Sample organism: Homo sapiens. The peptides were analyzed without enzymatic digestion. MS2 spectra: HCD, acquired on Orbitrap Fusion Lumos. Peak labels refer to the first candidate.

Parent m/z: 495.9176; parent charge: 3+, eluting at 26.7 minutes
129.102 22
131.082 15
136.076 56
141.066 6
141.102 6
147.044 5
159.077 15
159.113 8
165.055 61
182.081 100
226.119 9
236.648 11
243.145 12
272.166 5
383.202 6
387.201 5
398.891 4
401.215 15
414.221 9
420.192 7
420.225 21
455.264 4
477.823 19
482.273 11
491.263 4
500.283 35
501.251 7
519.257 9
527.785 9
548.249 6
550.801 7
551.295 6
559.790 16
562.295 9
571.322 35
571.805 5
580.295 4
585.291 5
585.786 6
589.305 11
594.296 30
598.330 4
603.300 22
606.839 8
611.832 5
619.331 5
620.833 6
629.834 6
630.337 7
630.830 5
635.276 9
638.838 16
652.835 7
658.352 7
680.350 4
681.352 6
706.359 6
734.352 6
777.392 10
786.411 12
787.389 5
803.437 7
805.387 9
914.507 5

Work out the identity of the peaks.
182.081 (y1), 159.077 (b2), 401.215 (b4), 500.283 (b5), 571.322 (b6), 658.352 (b7), 786.411 (b8), 914.507 (b9), 559.790 (b11++), 603.300 (b12++), 652.835 (b13++), 141.066 (b2-H2O), 383.202 (b4-H2O), 482.273 (b5-H2O), 594.296 (b12-H2O++), 131.082 (a2), 243.145 (int(NK)), 420.192 (int(KGM[Oxidation]S)), 136.076 (immonium Y)

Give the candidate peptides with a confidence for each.
* GTNKVASQKGM[Oxidation]SVY	0.99

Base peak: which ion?
That peak, m/z 182.081, is y1: the last residue (Y), charge 1+.

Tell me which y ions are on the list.
y1.

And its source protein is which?
Calponin-3 (CNN3, Q15417), residues 248 to 261.